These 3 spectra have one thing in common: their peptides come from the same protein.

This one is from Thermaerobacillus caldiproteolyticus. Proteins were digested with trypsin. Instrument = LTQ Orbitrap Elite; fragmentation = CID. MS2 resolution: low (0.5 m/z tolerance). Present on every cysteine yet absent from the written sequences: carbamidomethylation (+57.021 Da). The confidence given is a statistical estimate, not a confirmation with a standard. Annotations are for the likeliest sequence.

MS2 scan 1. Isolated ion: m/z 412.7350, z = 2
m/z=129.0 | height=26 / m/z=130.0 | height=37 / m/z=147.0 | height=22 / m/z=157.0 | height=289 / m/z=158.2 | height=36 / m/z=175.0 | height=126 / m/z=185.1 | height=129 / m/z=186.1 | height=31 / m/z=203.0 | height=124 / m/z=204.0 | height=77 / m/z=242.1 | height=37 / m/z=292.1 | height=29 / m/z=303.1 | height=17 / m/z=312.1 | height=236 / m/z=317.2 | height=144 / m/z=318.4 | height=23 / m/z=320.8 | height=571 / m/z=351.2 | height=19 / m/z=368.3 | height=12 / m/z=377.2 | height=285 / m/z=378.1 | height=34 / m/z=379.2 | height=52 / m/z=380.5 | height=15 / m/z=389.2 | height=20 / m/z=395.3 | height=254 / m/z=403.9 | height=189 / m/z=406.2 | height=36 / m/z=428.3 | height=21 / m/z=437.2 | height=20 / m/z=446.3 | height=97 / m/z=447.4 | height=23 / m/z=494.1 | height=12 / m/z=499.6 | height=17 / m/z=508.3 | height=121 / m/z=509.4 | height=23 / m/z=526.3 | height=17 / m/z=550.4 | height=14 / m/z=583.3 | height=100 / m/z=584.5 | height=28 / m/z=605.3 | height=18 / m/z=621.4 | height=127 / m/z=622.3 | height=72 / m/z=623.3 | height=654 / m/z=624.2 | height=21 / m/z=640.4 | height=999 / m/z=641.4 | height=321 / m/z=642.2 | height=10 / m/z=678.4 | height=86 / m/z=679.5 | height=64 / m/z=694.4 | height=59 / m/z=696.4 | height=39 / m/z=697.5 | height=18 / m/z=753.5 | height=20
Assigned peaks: y1 147.0, y3 317.2, y4 446.3, y5 583.3, y6 640.4, y6++ 320.8, y7 753.5, y7++ 377.2, b2 185.1, b3 242.1, b4 379.2, b5 508.3, b6 621.4, b7 678.4, y1-NH3 130.0, y4-H2O 428.3, y6-NH3 623.3, a2 157.0, p-H2O++ 403.9, y4 isotope 447.4, b5 isotope 509.4, y5 isotope 584.5, y6-NH3 isotope 624.2, y6 isotope 641.4
Plausible peptides:
- ALGHEIGK: 99%

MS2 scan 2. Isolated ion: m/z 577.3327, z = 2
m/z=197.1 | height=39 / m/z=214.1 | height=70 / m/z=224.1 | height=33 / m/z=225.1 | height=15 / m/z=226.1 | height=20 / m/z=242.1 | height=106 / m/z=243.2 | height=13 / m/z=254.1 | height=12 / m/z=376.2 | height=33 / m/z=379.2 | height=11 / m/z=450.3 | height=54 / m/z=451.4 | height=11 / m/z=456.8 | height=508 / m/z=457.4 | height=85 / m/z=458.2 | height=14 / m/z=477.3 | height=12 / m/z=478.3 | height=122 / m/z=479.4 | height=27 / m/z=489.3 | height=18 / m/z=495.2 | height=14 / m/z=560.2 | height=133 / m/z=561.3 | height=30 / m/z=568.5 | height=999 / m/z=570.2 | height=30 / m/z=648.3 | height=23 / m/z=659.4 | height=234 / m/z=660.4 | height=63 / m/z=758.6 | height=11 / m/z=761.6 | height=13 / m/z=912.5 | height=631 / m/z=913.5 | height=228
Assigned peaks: y3 376.2, y4 489.3, y5 560.2, y6 659.4, y9 912.5, y9++ 456.8, b2 242.1, b5 495.2, b2-H2O 224.1, b4-NH3 379.2, b5-NH3 478.3, b7-NH3 648.3, a2 214.1, p-H2O++ 568.5, b5-NH3 isotope 479.4, y5 isotope 561.3, y6 isotope 660.4, y9 isotope 913.5
Plausible peptides:
- QLPGVVALNDK: 99%

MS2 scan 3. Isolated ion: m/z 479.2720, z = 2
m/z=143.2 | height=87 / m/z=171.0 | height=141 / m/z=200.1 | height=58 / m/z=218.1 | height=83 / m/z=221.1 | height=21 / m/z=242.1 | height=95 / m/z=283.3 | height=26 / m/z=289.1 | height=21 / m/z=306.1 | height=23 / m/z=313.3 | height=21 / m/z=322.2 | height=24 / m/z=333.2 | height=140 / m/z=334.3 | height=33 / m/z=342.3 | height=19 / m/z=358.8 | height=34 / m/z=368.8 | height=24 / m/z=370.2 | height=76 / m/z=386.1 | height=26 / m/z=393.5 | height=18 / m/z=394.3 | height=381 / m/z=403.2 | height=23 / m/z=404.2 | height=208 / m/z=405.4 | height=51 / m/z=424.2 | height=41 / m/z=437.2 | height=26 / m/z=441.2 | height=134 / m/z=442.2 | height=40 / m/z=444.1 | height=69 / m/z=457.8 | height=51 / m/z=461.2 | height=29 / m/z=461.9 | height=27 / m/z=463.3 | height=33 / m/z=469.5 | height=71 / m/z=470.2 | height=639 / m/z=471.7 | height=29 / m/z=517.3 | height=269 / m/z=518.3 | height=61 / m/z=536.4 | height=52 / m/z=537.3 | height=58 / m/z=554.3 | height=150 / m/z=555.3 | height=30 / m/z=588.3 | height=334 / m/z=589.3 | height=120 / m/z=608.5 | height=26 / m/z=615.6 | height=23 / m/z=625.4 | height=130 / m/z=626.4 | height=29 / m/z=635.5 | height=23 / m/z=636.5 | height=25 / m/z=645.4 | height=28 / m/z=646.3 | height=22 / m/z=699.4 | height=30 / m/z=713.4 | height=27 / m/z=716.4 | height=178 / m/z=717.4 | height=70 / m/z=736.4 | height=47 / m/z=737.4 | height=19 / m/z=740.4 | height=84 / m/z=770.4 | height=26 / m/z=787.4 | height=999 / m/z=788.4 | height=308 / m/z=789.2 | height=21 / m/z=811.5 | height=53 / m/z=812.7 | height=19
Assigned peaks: y2 218.1, y3 333.2, y4 404.2, y5 517.3, y6 588.3, y7 716.4, y8 787.4, y8++ 394.3, b2 171.0, b3 242.1, b4 370.2, b5 441.2, b6 554.3, b7 625.4, b8 740.4, b9 811.5, y7-NH3 699.4, y8-NH3 770.4, b5-NH3 424.2, b6-H2O 536.4, b6-NH3 537.3, a2 143.2, p-H2O++ 470.2, y4 isotope 405.4, b5 isotope 442.2, y5 isotope 518.3, b6 isotope 555.3, y6 isotope 589.3, b7 isotope 626.4, y7 isotope 717.4, y8 isotope 788.4, b9 isotope 812.7
Plausible peptides:
- AVAQALADAK: 99%

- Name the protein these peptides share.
  Phosphoglycerate kinase (pgk, A0A7W0C0J8).

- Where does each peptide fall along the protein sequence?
  ALGHEIGK (228-235), AVAQALADAK (333-342), QLPGVVALNDK (384-394).

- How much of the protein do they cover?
  Coverage 7% (29/394 residues).